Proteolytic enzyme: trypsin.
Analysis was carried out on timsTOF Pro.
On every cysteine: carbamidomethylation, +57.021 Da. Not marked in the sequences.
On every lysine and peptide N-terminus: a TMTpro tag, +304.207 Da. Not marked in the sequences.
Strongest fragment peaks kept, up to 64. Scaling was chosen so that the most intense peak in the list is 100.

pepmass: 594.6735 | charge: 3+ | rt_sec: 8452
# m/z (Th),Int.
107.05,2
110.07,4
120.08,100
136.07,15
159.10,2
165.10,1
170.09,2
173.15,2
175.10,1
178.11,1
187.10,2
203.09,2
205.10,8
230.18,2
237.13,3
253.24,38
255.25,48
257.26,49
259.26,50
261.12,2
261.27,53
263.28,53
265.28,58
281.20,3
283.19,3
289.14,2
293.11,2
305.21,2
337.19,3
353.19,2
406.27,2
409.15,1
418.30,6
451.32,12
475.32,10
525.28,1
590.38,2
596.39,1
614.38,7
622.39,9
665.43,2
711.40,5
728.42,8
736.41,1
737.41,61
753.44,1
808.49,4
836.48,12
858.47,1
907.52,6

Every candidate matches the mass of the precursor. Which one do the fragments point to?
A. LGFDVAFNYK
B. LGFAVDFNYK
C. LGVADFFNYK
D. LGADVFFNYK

Pick A, LGFDVAFNYK. The counts of b and y ions that match are 9 for A, 7 for B, 6 for C and 6 for D.

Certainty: 0.99
Peak annotations:
  451.32 y1
  614.38 y2
  728.42 y3
  418.30 b1
  475.32 b2
  622.39 b3
  737.41 b4
  836.48 b5
  907.52 b6
  711.40 y3-NH3
  858.47 y4-NH3
  808.49 a5
  120.08 immonium F
  136.07 immonium Y
  305.21 tag ion